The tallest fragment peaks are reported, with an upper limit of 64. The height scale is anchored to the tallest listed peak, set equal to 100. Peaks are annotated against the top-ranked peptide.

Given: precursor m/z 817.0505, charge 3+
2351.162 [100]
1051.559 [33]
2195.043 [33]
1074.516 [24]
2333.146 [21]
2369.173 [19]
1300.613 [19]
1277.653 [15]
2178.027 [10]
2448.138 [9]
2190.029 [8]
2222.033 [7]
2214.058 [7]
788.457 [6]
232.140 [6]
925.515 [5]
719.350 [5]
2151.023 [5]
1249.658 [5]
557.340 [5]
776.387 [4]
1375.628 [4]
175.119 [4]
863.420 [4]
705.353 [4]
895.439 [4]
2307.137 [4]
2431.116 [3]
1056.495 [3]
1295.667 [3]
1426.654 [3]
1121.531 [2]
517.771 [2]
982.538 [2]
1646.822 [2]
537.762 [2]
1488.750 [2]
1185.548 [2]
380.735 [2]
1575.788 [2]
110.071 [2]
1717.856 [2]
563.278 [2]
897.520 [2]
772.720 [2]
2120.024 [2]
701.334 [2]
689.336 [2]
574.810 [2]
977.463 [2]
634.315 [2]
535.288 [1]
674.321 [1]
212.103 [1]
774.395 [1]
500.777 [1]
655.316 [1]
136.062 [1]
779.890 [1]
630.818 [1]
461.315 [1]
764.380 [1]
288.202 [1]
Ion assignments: 175.119 [y1], 232.140 [y2], 563.278 [y5], 634.315 [y6], 705.353 [y7], 776.387 [y8], 863.420 [y9], 977.463 [y10], 1074.516 [y11], 537.762 [y11^2], 1300.613 [y13], 461.315 [b1], 788.457 [b4], 925.515 [b5], 982.538 [b6], 1375.628 [b9], 1185.548 [y12-H2O], 1426.654 [y15-H3PO4], 1051.559 [b7-H3PO4], 574.810 [b8-H3PO4^2], 1277.653 [b9-H3PO4], 1488.750 [b11-H3PO4], 1575.788 [b12-H3PO4], 1646.822 [b13-H3PO4], 1717.856 [b14-H3PO4], 2120.024 [b18-H3PO4], 897.520 [a5], 110.071 [H immonium]
Top hit: (tmtpro)-RTPEHGS(ph)PEPNSAAATTEGR
Estimated confidence: confident
Error: -2.4 ppm; Intensity explained: 37%; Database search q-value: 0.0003; Protein: Hyccin PI4KA lipid kinase complex subunit 2 (Hycc2, A0ABK0LQQ4); Protein positions: 369-388; Protein's organism: Rattus norvegicus; Precursor neutral mass: 2448.130 Da

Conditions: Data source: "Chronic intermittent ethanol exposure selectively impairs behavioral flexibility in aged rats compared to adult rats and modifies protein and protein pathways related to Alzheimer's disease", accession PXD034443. Sample: Rattus norvegicus. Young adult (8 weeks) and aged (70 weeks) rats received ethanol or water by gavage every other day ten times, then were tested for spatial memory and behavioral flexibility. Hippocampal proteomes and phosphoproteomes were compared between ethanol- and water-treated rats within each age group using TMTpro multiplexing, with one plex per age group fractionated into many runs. The sample: material: hippocampus; time: young adult (8 weeks old at start); extract: phosphopeptide enrichment; tmt mix: ethanol gavage and water gavage rats; fraction: 3. The digesting enzyme was trypsin. Tandem mass spectra were obtained on Q Exactive HF.